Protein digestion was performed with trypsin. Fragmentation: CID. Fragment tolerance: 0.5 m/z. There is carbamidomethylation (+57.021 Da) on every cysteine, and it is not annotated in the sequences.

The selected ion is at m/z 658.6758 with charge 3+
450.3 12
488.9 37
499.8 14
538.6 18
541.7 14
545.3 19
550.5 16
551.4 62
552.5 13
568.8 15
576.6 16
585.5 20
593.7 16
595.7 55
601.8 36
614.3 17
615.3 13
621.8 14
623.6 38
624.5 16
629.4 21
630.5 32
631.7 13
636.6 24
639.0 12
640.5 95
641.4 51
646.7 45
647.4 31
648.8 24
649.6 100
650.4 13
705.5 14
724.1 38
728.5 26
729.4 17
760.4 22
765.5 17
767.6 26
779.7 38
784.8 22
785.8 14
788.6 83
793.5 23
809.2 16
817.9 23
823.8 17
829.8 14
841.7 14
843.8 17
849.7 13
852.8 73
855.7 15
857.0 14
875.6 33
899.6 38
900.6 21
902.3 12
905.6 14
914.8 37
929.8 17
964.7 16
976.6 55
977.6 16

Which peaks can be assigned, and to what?
y6+ 760.4
y7+ +D 875.6
y8+ +T 976.6
y8++ 488.9
y9++ +V 538.6
y10++ +N 595.7
y13++ +TVG 724.1
y14++ +E 788.6
y15++ +K 852.8
y16++ +V 902.3
y16+++ 601.8
b7+ 728.5
b9+ +GN 899.6
b9++ 450.3
b10++ +V 499.8
b11++ +T 550.5
b15++ 793.5
b17++ +LE 914.8
b9+ isotope 900.6
y8+ isotope 977.6

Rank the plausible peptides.
GNVKETVGNVTDNKELEK (confidence 99%)

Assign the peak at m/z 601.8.
m/z 601.8, ion y16+++, the last 16 residues (VKETVGNVTDNKELEK), charge 3+.

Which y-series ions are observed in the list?
y6, y7, y8, y9, y10, y13, y14, y15 and y16.

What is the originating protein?
UPF0337 protein SAV1625 (SAV1625, Q99TM4), residues 12 to 29.